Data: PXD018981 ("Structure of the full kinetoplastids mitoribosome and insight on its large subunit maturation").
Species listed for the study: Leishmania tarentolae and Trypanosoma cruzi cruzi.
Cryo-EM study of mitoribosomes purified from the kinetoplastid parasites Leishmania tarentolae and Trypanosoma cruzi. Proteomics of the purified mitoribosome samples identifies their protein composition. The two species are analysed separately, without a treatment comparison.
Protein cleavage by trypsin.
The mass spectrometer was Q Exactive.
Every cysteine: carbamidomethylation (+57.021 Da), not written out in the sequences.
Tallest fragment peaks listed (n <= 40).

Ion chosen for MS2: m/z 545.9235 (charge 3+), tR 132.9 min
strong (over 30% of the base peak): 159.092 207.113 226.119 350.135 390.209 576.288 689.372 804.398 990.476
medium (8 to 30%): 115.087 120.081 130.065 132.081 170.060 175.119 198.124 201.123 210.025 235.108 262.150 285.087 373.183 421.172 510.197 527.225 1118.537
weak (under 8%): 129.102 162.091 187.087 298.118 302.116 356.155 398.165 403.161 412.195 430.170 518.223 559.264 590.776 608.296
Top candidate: SFDAPQWDLWQSR (prob. 0.99)
Modifications: none | Elemental formula: C75H102N20O22 | Calculated mass: 1634.7478 Da | Error: +0.6 ppm | Cleavages seen: 11 of 12 | Order not shown by the fragments: S1-F2
Fragment assignments: y1 (175.119), y2 (262.150), y3 (390.209), y4 (576.288), y5 (689.372), y6 (804.398), y7 (990.476), y8 (1118.537), y9++ (608.296), b2 (235.108), b3 (350.135), b4 (421.172), b5 (518.223), y3-NH3 (373.183), y4-NH3 (559.264), b4-H2O (403.161), a2 (207.113), int(PQ-CO) (198.124), int(PQ) (226.119), int(WD) (302.116), int(PQW) (412.195), int(QWD) (430.170), int(PQWD) (527.225), immonium F (120.081), immonium W (159.092)